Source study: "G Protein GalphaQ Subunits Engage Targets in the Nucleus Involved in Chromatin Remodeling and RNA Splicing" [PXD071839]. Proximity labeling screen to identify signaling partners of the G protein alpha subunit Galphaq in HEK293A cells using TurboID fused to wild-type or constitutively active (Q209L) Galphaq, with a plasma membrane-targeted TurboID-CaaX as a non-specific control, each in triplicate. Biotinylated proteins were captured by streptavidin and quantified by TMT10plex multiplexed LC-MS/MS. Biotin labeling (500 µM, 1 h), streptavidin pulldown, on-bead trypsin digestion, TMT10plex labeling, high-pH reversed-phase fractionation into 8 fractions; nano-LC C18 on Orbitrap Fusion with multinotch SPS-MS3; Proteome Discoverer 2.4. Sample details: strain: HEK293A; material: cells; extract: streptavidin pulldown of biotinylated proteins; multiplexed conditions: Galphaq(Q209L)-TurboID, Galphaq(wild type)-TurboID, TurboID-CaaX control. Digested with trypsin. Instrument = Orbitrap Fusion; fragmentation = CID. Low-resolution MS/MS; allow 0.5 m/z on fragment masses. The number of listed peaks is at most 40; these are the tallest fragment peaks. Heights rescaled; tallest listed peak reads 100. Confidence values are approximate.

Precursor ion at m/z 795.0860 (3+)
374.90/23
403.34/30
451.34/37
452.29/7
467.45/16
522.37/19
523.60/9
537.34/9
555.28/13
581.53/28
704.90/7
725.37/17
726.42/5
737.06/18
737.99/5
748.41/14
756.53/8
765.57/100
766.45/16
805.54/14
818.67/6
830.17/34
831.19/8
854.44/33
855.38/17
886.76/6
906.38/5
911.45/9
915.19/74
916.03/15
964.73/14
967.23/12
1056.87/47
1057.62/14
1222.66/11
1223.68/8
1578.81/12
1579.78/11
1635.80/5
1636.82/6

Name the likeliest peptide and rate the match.
GDVPSVGLEGPDVDLQGPEAK[TMTpro] - firm, 99%

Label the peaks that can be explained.
451.34 (y1) | 522.37 (y2) | 748.41 (y4) | 374.90 (y4++) | 805.54 (y5) | 403.34 (y5++) | 467.45 (y6++) | 581.53 (y8++) | 737.06 (y11++) | 765.57 (y12++) | 830.17 (y13++) | 886.76 (y14++) | 915.19 (y15++) | 964.73 (y16++) | 1056.87 (y18++) | 555.28 (b6) | 725.37 (b8) | 854.44 (b9) | 911.45 (b10) | 1222.66 (b13) | 1578.81 (b16) | 1635.80 (b17) | 818.67 (b17++) | 967.23 (b20++) | 756.53 (y12-H2O++) | 537.34 (b6-H2O) | 452.29 (y1 iso1) | 726.42 (b8 iso1) | 855.38 (b9 iso1) | 1223.68 (b13 iso1) | 1579.78 (b16 iso1) | 1636.82 (b17 iso1)

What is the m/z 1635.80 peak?
The annotation at m/z 1635.80 is b17, which stands for the first 17 residues (GDVPSVGLEGPDVDLQG), charge 1+.

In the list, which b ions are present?
b6, b8, b9, b10, b13, b16, b17 and b20.